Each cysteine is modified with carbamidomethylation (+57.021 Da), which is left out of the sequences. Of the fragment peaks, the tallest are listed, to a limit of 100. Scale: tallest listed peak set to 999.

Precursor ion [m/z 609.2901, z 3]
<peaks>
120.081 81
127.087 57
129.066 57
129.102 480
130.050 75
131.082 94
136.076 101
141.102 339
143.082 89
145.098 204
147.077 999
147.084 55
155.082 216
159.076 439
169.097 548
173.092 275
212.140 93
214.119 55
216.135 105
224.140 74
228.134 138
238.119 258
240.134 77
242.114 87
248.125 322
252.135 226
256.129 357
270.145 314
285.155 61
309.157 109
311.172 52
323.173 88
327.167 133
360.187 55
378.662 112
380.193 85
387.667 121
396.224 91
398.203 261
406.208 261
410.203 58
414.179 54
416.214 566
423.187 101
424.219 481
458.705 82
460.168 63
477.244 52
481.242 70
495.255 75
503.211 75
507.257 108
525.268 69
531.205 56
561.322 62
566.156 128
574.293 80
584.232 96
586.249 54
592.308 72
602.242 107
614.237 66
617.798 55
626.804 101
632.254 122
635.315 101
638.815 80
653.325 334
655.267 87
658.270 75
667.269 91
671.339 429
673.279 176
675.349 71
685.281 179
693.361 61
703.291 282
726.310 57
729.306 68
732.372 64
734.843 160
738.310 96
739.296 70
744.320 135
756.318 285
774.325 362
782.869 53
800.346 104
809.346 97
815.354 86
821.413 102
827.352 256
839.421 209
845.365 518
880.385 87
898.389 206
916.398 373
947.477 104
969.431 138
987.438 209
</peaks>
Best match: ATSGGEEAAAAAPAPGTPATGA (confidence 99%)
PTMs: none
Monoisotopic mass: 1824.8490 Da
Cleavages seen: 12 of 21
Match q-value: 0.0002
Neutral mass: 1824.848 Da
Fragment ions:
mz,ion
129.066,y2-H2O
131.082,int(GT-CO)
141.102,int(AP-CO)
143.082,int(AA)
145.098,a2
147.077,y2
155.082,b2-H2O
159.076,int(GT)
169.097,int(AP)
173.092,b2
214.119,int(AAA)
238.119,int(PGT-H2O)
240.134,int(AAP)
242.114,b3-H2O
248.125,y3
252.135,int(TPA-H2O)
256.129,int(PGT)
270.145,int(TPA)
285.155,int(AAAA)
311.172,int(AAAP)
323.173,int(PAPG)
327.167,int(APGT)
398.203,y5-H2O
416.214,y5
424.219,int(PAPGT)
503.211,b6
525.268,int(PGTPAT)
614.237,b7-H2O
632.254,b7
653.325,y8-H2O
671.339,y8
685.281,b8-H2O
703.291,b8
756.318,b9-H2O
774.325,b9
821.413,y10-H2O
827.352,b10-H2O
839.421,y10
845.365,b10
898.389,b11-H2O
916.398,b11
969.431,b12-H2O
987.438,b12

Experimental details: Digest: Asp-N. Data were collected with HCD fragmentation on Orbitrap Exploris 480.